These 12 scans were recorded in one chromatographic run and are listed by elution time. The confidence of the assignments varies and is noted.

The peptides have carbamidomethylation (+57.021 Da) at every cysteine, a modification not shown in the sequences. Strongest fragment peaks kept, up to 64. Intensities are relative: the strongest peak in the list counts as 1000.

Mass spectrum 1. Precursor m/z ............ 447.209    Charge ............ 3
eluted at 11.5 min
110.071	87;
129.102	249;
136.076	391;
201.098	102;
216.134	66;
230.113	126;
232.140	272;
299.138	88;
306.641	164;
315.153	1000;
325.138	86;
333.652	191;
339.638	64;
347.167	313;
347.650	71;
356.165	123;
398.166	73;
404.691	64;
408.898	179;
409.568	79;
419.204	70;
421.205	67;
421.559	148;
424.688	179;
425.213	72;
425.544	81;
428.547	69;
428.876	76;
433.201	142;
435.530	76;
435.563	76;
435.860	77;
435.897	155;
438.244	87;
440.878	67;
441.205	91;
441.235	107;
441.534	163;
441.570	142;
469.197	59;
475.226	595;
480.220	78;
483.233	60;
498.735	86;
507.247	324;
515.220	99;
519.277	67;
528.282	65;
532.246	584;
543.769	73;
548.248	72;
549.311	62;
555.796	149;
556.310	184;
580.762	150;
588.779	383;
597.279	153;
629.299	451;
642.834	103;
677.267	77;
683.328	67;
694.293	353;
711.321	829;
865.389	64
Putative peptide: YYRNNPGQDGR
Estimated confidence: 99%
Mods: none
Theoretical neutral mass: 1338.6065 Da
Residues whose order the peaks leave open: G10-R11
Fragment ions: y2 at 232.140, y3 at 347.167, y4 at 475.226, y5 at 532.246, y6 at 629.299, y6²⁺ at 315.153, y9²⁺ at 507.247, y10²⁺ at 588.779, b3 at 483.233, b4 at 597.279, b5 at 711.321, b5²⁺ at 356.165, b6²⁺ at 404.691, b7 at 865.389, b7²⁺ at 433.201, y5-NH3 at 515.220, y6-NH3²⁺ at 306.641, y9-NH3²⁺ at 498.735, b5-NH3 at 694.293, b5-NH3²⁺ at 347.650, b7-NH3²⁺ at 424.688, a5 at 683.328, p-H2O³⁺ at 441.205, p-NH3³⁺ at 441.534, int(PGQD) at 398.166, imm(Y) at 136.076

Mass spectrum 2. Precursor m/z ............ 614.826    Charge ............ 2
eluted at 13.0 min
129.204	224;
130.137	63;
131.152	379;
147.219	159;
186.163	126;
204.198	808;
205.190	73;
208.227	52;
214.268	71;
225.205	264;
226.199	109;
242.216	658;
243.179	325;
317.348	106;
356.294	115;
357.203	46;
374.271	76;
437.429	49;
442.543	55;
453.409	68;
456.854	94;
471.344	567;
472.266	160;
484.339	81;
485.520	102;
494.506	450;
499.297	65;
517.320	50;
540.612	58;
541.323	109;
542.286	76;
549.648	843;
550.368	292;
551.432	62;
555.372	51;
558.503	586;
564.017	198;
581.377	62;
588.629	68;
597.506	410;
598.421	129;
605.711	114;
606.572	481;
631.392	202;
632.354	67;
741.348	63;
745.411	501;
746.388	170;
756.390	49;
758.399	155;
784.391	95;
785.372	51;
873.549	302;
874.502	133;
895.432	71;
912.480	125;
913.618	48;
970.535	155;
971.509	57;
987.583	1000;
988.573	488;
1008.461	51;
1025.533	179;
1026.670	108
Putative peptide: IQNKNCPGIGK
Estimated confidence: 60%
Fragment ions: b9 at 1025.533, b6-NH3 at 741.348

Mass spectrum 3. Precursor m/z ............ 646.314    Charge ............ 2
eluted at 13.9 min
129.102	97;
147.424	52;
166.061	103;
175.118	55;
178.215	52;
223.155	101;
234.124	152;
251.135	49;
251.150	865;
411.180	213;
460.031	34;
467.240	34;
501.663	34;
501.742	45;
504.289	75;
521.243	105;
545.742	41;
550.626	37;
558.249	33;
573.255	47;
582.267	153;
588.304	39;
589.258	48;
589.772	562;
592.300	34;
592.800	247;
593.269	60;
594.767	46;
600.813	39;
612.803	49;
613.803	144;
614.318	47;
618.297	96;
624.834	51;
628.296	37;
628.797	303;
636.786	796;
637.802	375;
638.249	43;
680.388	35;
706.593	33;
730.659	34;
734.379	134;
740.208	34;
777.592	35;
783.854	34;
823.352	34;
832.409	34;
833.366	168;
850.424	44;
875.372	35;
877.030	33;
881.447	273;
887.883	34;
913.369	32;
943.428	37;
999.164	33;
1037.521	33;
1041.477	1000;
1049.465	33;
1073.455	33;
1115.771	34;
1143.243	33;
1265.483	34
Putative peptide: LHCFTESGRGK
Estimated confidence: 99%
Mods: only the fixed ones
Theoretical neutral mass: 1290.6139 Da
Residues whose order the peaks leave open: T5-E6, G8-G10
Fragment ions: y5 at 504.289, y7 at 734.379, y8 at 881.447, y9 at 1041.477, y9²⁺ at 521.243, y10²⁺ at 589.772, b2 at 251.150, b3 at 411.180, b4 at 558.249, b7 at 875.372, b10²⁺ at 573.255, y1-H2O at 129.102, a2 at 223.155, p-NH3²⁺ at 637.802

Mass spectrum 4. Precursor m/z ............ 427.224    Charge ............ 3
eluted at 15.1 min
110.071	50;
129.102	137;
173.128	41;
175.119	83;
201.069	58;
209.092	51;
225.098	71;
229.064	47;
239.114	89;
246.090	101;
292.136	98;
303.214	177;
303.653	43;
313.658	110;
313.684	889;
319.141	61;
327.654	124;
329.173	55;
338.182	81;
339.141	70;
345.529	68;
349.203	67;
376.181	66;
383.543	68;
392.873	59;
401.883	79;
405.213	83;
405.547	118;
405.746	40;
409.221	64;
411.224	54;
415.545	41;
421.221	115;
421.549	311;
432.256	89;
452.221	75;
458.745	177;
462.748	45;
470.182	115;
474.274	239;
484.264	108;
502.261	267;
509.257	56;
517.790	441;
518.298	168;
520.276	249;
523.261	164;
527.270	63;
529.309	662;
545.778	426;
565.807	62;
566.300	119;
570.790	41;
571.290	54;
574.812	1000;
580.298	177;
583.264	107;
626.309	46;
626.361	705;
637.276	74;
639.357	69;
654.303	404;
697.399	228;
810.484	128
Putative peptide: MNSHLAPPEKR
Estimated confidence: 99%
Mods: none
Theoretical neutral mass: 1278.6503 Da
Residues whose order the peaks leave open: none
Fragment ions: y1 at 175.119, y2 at 303.214, y3 at 432.256, y4 at 529.309, y5 at 626.361, y5²⁺ at 313.684, y6 at 697.399, y6²⁺ at 349.203, y7 at 810.484, y7²⁺ at 405.746, y8²⁺ at 474.274, y9²⁺ at 517.790, y9³⁺ at 345.529, y10²⁺ at 574.812, y10³⁺ at 383.543, b2 at 246.090, b4 at 470.182, b5 at 583.264, b5²⁺ at 292.136, b6 at 654.303, b6²⁺ at 327.654, b7²⁺ at 376.181, y10-H2O²⁺ at 565.807, y10-NH3²⁺ at 566.300, b2-NH3 at 229.064, b6-NH3 at 637.276, b6-NH3²⁺ at 319.141, a6 at 626.309, p-H2O³⁺ at 421.221, p-NH3³⁺ at 421.549, int(SH) at 225.098, int(SHL) at 338.182, int(NSH) at 339.141, int(SHLA) at 409.221, imm(H) at 110.071

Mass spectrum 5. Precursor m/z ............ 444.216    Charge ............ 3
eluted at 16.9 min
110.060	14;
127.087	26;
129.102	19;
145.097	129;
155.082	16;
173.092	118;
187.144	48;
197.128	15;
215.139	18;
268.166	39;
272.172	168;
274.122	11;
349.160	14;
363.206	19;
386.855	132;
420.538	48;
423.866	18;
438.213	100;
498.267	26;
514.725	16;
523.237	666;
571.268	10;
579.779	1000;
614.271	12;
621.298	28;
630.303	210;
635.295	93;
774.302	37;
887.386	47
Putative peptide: ATLCCARPEPR
Estimated confidence: 99%
Mods: only the fixed ones
Theoretical neutral mass: 1329.6282 Da
Residues whose order the peaks leave open: A6-R7, P8-E9, P10-R11
Fragment ions: y2 at 272.172, y4 at 498.267, y6²⁺ at 363.206, y8²⁺ at 523.237, y8³⁺ at 349.160, y9²⁺ at 579.779, y9³⁺ at 386.855, y10²⁺ at 630.303, y10³⁺ at 420.538, b2 at 173.092, y8-NH3²⁺ at 514.725, y9-NH3²⁺ at 571.268, y10-H2O²⁺ at 621.298, b2-H2O at 155.082, b3-H2O at 268.166, a2 at 145.097, p-H2O³⁺ at 438.213, int(TL-CO) at 187.144, int(TL-H2O) at 197.128, int(TL) at 215.139, int(LC) at 274.122

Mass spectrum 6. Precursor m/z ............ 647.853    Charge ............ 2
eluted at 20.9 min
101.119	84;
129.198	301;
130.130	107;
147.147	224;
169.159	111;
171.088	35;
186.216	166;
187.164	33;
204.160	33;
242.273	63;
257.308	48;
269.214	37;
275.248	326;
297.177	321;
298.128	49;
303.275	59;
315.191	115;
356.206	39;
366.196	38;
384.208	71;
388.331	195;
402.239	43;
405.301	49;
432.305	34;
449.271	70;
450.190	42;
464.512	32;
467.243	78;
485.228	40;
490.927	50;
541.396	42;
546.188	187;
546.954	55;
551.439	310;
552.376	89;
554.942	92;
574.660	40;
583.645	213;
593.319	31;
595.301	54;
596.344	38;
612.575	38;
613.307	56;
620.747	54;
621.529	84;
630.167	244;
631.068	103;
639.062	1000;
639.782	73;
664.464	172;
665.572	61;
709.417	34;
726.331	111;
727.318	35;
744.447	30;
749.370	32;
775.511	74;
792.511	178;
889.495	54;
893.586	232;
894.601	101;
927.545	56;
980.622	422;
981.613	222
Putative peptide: EGQSTQIYLKK
Estimated confidence: 60%
Fragment ions: y6 at 792.511, b7-H2O at 726.331, b7-NH3 at 727.318

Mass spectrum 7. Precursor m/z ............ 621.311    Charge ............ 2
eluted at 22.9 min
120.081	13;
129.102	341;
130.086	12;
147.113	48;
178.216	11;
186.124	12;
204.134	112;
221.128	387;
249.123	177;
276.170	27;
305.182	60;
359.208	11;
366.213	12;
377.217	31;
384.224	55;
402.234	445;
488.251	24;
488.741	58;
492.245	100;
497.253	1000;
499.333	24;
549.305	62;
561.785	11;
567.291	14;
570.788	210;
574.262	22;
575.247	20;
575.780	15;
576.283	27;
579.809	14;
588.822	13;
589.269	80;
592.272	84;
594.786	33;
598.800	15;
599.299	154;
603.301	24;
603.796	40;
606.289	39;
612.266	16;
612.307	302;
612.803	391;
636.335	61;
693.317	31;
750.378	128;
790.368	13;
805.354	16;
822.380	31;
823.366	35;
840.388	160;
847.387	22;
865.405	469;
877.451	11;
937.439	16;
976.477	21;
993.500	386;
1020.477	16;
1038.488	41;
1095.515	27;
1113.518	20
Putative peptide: TFKDNSFPTGK
Estimated confidence: 99%
Mods: none
Theoretical neutral mass: 1240.6088 Da
Residues whose order the peaks leave open: none
Fragment ions: y1 at 147.113, y2 at 204.134, y3 at 305.182, y4 at 402.234, y5 at 549.305, y6 at 636.335, y7 at 750.378, y8 at 865.405, y9 at 993.500, y9²⁺ at 497.253, y10²⁺ at 570.788, b2 at 249.123, b3 at 377.217, b4 at 492.245, b5 at 606.289, b6 at 693.317, b7 at 840.388, b8 at 937.439, b9 at 1038.488, b10 at 1095.515, y1-H2O at 129.102, y1-NH3 at 130.086, y2-H2O at 186.124, y4-H2O at 384.224, y8-H2O at 847.387, y9-NH3 at 976.477, y9-H2O²⁺ at 488.251, y9-NH3²⁺ at 488.741, y10-H2O²⁺ at 561.785, b3-H2O at 359.208, b7-H2O at 822.380, b7-NH3 at 823.366, b9-H2O at 1020.477, a2 at 221.128, p-H2O²⁺ at 612.307, p-NH3²⁺ at 612.803, int(FK) at 276.170, imm(F) at 120.081

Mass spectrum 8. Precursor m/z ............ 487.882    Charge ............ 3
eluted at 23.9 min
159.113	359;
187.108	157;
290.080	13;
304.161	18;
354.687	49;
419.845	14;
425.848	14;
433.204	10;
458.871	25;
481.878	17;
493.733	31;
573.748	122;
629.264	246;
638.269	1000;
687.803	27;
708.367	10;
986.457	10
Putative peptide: SVECYDFKEER
Estimated confidence: 99%
Mods: only the fixed ones
Theoretical neutral mass: 1460.6242 Da
Residues whose order the peaks leave open: Y5-D6, F7-K8, E10-R11
Fragment ions: y2 at 304.161, y3 at 433.204, y5 at 708.367, y5²⁺ at 354.687, y7 at 986.457, y7²⁺ at 493.733, y8²⁺ at 573.748, y9²⁺ at 638.269, y9³⁺ at 425.848, y10²⁺ at 687.803, y10³⁺ at 458.871, b2 at 187.108, y9-H2O²⁺ at 629.264, a2 at 159.113, p-H2O³⁺ at 481.878, int(EC) at 290.080

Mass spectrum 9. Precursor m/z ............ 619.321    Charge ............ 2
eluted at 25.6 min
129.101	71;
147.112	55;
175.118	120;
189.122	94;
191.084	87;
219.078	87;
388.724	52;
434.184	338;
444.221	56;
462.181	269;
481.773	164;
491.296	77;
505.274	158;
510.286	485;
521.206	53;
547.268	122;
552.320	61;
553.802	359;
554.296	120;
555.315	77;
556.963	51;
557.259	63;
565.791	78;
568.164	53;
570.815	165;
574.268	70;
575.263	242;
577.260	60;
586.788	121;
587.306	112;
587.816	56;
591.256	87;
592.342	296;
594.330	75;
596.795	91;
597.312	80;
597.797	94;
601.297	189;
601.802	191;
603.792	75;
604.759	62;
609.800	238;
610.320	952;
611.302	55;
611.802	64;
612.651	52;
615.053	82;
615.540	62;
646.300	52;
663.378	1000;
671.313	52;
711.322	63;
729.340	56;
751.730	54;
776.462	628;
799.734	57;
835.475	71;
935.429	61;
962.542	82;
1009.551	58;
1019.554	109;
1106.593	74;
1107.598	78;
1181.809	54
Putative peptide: MSGWIATSKTR
Estimated confidence: 99%
Mods: none
Theoretical neutral mass: 1236.6285 Da
Residues whose order the peaks leave open: S8-T10
Fragment ions: y1 at 175.118, y4 at 491.296, y5 at 592.342, y6 at 663.378, y7 at 776.462, y8 at 962.542, y8²⁺ at 481.773, y9 at 1019.554, y9²⁺ at 510.286, y10 at 1106.593, y10²⁺ at 553.802, b2 at 219.078, b4 at 462.181, b5 at 575.263, b6 at 646.300, b5-H2O at 557.259, b7-H2O at 729.340, a2 at 191.084, a4 at 434.184, a5 at 547.268, p-H2O²⁺ at 610.320, int(SGWI) at 444.221, y10 isotope at 1107.598

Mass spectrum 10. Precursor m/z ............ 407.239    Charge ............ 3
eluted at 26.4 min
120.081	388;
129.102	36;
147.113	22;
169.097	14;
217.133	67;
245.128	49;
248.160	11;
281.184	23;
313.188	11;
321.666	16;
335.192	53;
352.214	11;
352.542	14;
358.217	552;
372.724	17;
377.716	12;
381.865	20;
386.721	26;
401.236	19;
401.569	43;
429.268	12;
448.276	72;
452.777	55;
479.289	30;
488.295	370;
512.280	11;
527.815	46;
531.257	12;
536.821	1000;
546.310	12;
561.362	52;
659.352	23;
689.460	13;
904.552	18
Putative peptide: FPASQKLISTK
Estimated confidence: 99%
Mods: none
Theoretical neutral mass: 1218.6972 Da
Residues whose order the peaks leave open: S4-Q5
Fragment ions: y1 at 147.113, y2 at 248.160, y3 at 335.192, y4 at 448.276, y5 at 561.362, y5²⁺ at 281.184, y6 at 689.460, y8 at 904.552, y8²⁺ at 452.777, y9²⁺ at 488.295, y10²⁺ at 536.821, y10³⁺ at 358.217, b2 at 245.128, b5 at 531.257, b6 at 659.352, b7²⁺ at 386.721, y1-H2O at 129.102, y9-H2O²⁺ at 479.289, y10-H2O²⁺ at 527.815, b6-NH3²⁺ at 321.666, b7-H2O²⁺ at 377.716, a2 at 217.133, p-H2O³⁺ at 401.236, p-NH3³⁺ at 401.569, int(PA) at 169.097, int(PASQK) at 512.280, imm(F) at 120.081

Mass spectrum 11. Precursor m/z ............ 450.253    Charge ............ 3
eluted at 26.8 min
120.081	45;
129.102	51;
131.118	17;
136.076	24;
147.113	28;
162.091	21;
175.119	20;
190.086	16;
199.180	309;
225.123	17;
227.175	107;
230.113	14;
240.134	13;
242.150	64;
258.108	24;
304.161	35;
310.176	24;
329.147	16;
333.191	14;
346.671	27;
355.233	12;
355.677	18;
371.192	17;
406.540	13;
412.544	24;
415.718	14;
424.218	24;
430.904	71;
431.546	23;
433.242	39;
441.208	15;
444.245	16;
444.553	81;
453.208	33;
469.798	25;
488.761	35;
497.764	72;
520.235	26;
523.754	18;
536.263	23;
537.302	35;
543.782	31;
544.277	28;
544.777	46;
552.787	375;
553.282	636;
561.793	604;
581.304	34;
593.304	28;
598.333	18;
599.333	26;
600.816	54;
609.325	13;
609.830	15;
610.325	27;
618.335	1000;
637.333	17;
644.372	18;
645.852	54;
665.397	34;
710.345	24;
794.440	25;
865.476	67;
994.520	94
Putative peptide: ILQEAEKLNYK
Estimated confidence: 99%
Mods: none
Theoretical neutral mass: 1347.7398 Da
Residues whose order the peaks leave open: none
Fragment ions: y1 at 147.113, y2 at 310.176, y3 at 424.218, y4 at 537.302, y5 at 665.397, y6 at 794.440, y7 at 865.476, y7²⁺ at 433.242, y8 at 994.520, y8²⁺ at 497.764, y9²⁺ at 561.793, y10²⁺ at 618.335, b2 at 227.175, b3 at 355.233, y1-H2O at 129.102, y8-H2O²⁺ at 488.761, y9-H2O²⁺ at 552.787, y9-NH3²⁺ at 553.282, y10-H2O²⁺ at 609.325, a2 at 199.180, p-H2O³⁺ at 444.245, int(QE-CO) at 230.113, int(LQ) at 242.150, int(QE) at 258.108, int(QEA) at 329.147, int(LQE) at 371.192, imm(Y) at 136.076, y10-H2O²⁺ isotope at 609.830

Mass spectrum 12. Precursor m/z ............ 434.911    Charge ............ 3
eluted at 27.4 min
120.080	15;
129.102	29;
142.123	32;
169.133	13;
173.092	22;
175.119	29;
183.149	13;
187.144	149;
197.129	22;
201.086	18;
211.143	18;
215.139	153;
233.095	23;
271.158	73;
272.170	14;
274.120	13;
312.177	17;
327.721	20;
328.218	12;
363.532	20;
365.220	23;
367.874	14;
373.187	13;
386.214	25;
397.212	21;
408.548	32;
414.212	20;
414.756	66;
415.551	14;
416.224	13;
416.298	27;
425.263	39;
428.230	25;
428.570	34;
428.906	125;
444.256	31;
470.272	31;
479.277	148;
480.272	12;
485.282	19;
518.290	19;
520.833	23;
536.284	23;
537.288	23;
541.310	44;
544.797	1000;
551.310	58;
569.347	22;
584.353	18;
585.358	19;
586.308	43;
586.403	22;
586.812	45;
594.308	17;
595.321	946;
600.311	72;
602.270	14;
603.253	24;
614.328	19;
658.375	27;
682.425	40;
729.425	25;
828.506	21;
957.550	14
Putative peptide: ITMENQGILKR
Estimated confidence: 99%
Mods: none
Theoretical neutral mass: 1301.7126 Da
Residues whose order the peaks leave open: N5-Q6, G7-I8, L9-K10
Fragment ions: y1 at 175.119, y3 at 416.298, y5 at 586.403, y7 at 828.506, y7²⁺ at 414.756, y8 at 957.550, y8²⁺ at 479.277, y9²⁺ at 544.797, y9³⁺ at 363.532, y10²⁺ at 595.321, b2 at 215.139, y8-H2O²⁺ at 470.272, y9-NH3²⁺ at 536.284, y10-NH3²⁺ at 586.812, b2-H2O at 197.129, a2 at 187.144, p-H2O³⁺ at 428.906, int(TM) at 233.095

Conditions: Experimental condition: run type: standard. Which fragmentation method? HCD. Sample: chemically synthesised peptides.